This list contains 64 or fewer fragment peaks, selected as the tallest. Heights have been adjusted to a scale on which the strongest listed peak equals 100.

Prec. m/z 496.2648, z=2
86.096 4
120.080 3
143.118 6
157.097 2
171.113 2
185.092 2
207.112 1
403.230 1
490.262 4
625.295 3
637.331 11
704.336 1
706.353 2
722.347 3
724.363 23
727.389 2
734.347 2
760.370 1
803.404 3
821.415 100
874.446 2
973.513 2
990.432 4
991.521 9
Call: GLPSFSREV
P(correct): 99%
Runners-up: none found
Elemental formula: C44H70N12O14; Calculated monoisotopic mass: 990.5134 Da; Error: +1.6 ppm; Backbone bonds with an ion: 6 of 8; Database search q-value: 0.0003; Residues the ladder does not order: G1-L2, R7-E8
Labelled peaks: y3 +REV = 403.23, y4 +S = 490.26, y5 +F = 637.33, y6 +S = 724.36, y7 +P = 821.42, b2 +GL = 171.11, b8 = 874.45, y6-H2O = 706.35, y7-H2O = 803.40, b7-H2O = 727.39, a2 = 143.12, p = 991.52, PS-CO internal = 157.10, PS internal = 185.09, PSFSRE internal = 704.34, L/I immonium = 86.10, F immonium = 120.08

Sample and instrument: Sample source (organism): Homo sapiens. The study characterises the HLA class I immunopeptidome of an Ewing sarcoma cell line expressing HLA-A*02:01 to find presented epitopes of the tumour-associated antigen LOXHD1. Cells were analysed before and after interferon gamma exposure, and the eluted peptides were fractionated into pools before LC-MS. The sample: run type: fraction series; strain: SK-N-MC expressing HLA-A*02:01; material: cells; health: Ewing sarcoma; treatment: untreated; extract: HLA class I peptides (bb7.2 immunoprecipitation); fraction: 10. Protease treatment was omitted before the peptides were measured. Source instrument: Orbitrap Fusion.